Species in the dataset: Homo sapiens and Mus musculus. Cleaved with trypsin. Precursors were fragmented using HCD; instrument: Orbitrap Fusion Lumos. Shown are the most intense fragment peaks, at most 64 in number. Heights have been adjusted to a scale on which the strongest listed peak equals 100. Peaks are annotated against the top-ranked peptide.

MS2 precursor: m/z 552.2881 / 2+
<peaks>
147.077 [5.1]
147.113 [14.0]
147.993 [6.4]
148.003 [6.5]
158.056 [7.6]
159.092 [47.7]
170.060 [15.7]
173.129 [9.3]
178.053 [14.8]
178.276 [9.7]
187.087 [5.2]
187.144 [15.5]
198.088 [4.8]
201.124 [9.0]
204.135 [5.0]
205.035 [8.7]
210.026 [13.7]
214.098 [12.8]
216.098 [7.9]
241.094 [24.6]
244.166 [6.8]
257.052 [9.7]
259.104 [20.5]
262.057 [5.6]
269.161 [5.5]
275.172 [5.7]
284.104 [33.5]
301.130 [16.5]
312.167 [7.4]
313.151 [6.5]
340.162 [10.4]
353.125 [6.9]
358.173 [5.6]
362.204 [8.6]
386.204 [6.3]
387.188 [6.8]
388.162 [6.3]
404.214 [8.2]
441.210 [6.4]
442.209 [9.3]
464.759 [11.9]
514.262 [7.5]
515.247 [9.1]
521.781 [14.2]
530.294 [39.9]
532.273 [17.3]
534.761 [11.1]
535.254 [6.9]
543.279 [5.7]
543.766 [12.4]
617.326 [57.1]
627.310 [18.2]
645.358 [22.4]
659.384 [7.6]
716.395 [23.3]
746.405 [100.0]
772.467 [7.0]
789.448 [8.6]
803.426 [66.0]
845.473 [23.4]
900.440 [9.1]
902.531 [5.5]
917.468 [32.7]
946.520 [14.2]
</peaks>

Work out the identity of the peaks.
147.11 [y1 +K] | 404.21 [y3 +QE] | 532.27 [y4 +Q] | 645.36 [y5 +I] | 746.41 [y6 +T] | 845.47 [y7 +V] | 946.52 [y8 +T] | 158.06 [b1 +[Carbamyl]-N] | 259.10 [b2 +T] | 358.17 [b3 +V] | 386.20 [y3-H2O] | 387.19 [y3-NH3] | 514.26 [y4-H2O] | 515.25 [y4-NH3] | 464.76 [y8-H2O 2+] | 241.09 [b2-H2O] | 340.16 [b3-H2O] | 441.21 [b4-H2O] | 543.28 [prec-H2O 2+]

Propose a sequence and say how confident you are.
[Carbamyl]-NTVTIQQEK
Match confidence: good, 90%
Other possibilities: none